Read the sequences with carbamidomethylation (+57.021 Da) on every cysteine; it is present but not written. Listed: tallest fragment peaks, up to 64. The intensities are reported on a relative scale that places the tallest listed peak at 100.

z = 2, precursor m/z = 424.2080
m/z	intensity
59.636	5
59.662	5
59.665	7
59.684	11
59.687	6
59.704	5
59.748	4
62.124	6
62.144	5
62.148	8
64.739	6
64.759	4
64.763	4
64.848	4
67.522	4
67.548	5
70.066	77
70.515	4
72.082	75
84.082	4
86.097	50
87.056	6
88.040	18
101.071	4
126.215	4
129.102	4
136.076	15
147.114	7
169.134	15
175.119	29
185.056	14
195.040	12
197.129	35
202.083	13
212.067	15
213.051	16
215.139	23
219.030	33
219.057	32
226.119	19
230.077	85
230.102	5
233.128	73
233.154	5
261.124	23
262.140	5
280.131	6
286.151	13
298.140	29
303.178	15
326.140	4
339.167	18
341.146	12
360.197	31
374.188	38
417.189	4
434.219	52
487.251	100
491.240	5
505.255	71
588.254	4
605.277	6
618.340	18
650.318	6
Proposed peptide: DNIAMQR [0.99]
Modifications: none
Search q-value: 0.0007
From protein: Heat shock 70 kDa protein cognate 5 (Hsc70-5, P29845)
Residues: 301-307
Observed mass: 846.401 Da
Stretches of unproven order: D1-N2
Marked peaks: 86.097 -> immonium L/I; 87.056 -> immonium N; 88.040 -> a1; 101.071 -> immonium Q; 175.119 -> y1; 202.083 -> a2; 212.067 -> b2-H2O; 213.051 -> b2-NH3; 230.077 -> b2; 286.151 -> y2-NH3; 303.178 -> y2; 417.189 -> y3-NH3; 434.219 -> y3; 505.255 -> y4; 618.340 -> y5

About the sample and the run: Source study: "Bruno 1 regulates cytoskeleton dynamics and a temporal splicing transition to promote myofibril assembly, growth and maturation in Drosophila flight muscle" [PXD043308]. The biological source of the sample is Drosophila melanogaster. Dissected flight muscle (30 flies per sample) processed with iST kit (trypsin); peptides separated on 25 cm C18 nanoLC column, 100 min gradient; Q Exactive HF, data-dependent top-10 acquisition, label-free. Conditions of this sample: material: flight muscle. Enzyme: trypsin. Fragmentation: HCD; instrument: Q Exactive HF.